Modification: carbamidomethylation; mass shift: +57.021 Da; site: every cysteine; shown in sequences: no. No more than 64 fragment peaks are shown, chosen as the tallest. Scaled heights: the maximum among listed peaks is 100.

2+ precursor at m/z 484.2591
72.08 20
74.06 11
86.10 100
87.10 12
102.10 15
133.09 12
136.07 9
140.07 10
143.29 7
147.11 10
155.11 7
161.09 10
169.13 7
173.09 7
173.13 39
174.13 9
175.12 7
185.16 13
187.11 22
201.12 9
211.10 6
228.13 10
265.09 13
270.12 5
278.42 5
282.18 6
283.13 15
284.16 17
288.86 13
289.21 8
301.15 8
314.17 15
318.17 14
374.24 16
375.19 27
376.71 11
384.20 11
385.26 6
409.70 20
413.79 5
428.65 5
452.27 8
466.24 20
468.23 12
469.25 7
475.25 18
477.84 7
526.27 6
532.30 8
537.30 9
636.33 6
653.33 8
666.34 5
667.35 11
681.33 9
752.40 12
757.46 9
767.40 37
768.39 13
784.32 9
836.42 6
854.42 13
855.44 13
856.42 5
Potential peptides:
1. LSTEYGGLK | 99%
Modified residues: none
Molecular formula: C43H70N10O15
Theoretical neutral mass: 966.5022 Da
Error: +1.5 ppm
Explained intensity: 42%
Cleavages seen: 6 of 8
Protein: Small ribosomal subunit protein eS19 (rps19R, I3R5X7)
Location: 71-79
Species: Haloferax mediterranei
Order taken from the database: G6-L8
Fragment matches:
72.08 20 ?
74.06 11 ?
86.10 100 imm(L/I)
87.10 12 imm(L/I) iso1
102.10 15 ?
133.09 12 ?
136.07 9 imm(Y)
140.07 10 ?
143.29 7 ?
147.11 10 y1
155.11 7 ?
161.09 10 ?
169.13 7 ?
173.09 7 ?
173.13 39 a2
174.13 9 ?
175.12 7 ?
185.16 13 ?
187.11 22 ?
201.12 9 b2
211.10 6 ?
228.13 10 internal GGL
265.09 13 ?
270.12 5 ?
278.42 5 ?
282.18 6 ?
283.13 15 ?
284.16 17 b3-H2O
288.86 13 ?
289.21 8 ?
301.15 8 ?
314.17 15 ?
318.17 14 ?
374.24 16 y4
375.19 27 y7-H2O^2
376.71 11 ?
384.20 11 y7^2
385.26 6 ?
409.70 20 ?
413.79 5 ?
428.65 5 ?
452.27 8 ?
466.24 20 ?
468.23 12 ?
469.25 7 ?
475.25 18 prec-H2O^2
477.84 7 ?
526.27 6 ?
532.30 8 ?
537.30 9 y5
636.33 6 ?
653.33 8 ?
666.34 5 y6
667.35 11 ?
681.33 9 ?
752.40 12 ?
757.46 9 ?
767.40 37 y7
768.39 13 ?
784.32 9 ?
836.42 6 y8-H2O
854.42 13 y8
855.44 13 ?
856.42 5 ?

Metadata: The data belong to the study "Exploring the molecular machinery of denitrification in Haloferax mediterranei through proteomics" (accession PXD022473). The sample was obtained from Haloferax mediterranei ATCC 33500. Sample details: strain: R-4 (ATCC 33500); material: membrane fraction (detergent micelles); genotype: wild type; treatment: anaerobic with 50 mM nitrate (denitrifying); time: 6 days anaerobic incubation; medium: 20% salt water with 0.5% yeast extract; extract: Triton X-100 solubilised membrane proteins; method: reversed-phase peptide LC, positive ESI QTOF, Auto MS/MS. Digested with trypsin. The method of fragmentation was CID.